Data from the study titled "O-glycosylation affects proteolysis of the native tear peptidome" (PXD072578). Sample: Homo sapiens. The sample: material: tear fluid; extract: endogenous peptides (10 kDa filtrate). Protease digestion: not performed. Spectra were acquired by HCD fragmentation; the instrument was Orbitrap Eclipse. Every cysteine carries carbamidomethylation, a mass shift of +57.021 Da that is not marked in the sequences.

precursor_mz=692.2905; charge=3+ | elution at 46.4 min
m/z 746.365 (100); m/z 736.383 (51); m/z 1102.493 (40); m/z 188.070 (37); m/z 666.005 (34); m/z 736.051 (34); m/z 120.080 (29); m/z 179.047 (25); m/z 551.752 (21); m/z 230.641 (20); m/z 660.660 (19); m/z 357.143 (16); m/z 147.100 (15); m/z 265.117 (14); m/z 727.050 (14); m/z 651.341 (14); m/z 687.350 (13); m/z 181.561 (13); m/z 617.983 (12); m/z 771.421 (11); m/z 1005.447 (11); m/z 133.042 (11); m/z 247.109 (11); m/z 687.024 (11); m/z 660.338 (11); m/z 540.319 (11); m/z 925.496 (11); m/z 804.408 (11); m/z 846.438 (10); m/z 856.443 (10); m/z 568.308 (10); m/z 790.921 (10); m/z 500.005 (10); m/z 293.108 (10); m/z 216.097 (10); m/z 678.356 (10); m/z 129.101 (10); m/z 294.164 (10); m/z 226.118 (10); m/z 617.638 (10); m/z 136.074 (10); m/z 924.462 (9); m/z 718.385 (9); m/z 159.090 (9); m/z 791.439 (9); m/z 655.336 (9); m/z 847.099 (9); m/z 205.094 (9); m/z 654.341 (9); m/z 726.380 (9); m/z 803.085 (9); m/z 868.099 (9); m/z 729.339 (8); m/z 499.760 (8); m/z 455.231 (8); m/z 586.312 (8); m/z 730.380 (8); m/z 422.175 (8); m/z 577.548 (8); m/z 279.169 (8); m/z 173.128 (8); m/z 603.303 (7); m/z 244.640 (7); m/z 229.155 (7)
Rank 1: EYFSQSCAPGSDPRSNLC
How sure: 0.90
Other contenders: none
PTMs: only the fixed ones
Chemical formula: C85H127N25O32S2
Precursor error: -1.1 ppm
Bond coverage: 5 of 17
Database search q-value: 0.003
Protein match: Lactotransferrin (LTF, P02788)
Peak identities: {"120.08": "imm F", "133.04": "imm C(cam)", "136.07": "imm Y", "179.05": "y(1)", "226.12": "int APG", "265.12": "a(2)", "293.11": "b(2)", "357.14": "int PGSD", "422.18": "b(3)-H2O", "551.75": "y(10)++", "729.34": "y(6)-NH3", "746.37": "y(6)", "1005.45": "y(9)", "1102.49": "y(10)"}